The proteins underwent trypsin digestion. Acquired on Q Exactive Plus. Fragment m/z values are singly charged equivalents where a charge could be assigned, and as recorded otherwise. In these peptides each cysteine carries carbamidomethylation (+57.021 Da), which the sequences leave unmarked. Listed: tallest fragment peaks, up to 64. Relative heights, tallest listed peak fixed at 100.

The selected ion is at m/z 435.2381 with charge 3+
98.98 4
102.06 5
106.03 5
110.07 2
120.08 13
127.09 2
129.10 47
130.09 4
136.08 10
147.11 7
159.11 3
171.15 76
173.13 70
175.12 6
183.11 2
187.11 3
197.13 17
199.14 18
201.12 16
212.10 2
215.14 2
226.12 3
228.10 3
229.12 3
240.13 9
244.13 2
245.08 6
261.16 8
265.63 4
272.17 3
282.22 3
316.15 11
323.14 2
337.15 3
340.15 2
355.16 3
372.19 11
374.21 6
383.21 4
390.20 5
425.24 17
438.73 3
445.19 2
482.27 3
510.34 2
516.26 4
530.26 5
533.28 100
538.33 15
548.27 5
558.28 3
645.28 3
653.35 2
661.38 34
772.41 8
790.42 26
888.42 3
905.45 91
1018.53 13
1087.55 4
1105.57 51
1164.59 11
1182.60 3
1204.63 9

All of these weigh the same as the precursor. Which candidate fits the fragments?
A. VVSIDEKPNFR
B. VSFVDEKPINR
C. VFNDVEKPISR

Which one? A, VVSIDEKPNFR. Match counts for b and y ions: 9 for A, 4 for B and 2 for C.

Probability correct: 99%
Assigned peaks: 102.06 [immonium E], 120.08 [immonium F], 159.11 [int(VS-CO)], 171.15 [a2], 173.13 [int(SI-CO)], 175.12 [y1], 183.11 [int(SI-H2O)], 187.11 [int(VS)], 199.14 [b2], 201.12 [int(SI)], 212.10 [int(PN)], 229.12 [int(ID)], 245.08 [int(DE)], 316.15 [int(SID)], 445.19 [int(SIDE)], 516.26 [y4-NH3], 533.28 [y4], 661.38 [y5], 772.41 [y6-H2O], 790.42 [y6], 888.42 [y7-NH3], 905.45 [y7], 1018.53 [y8], 1087.55 [y9-H2O], 1105.57 [y9], 1204.63 [y10]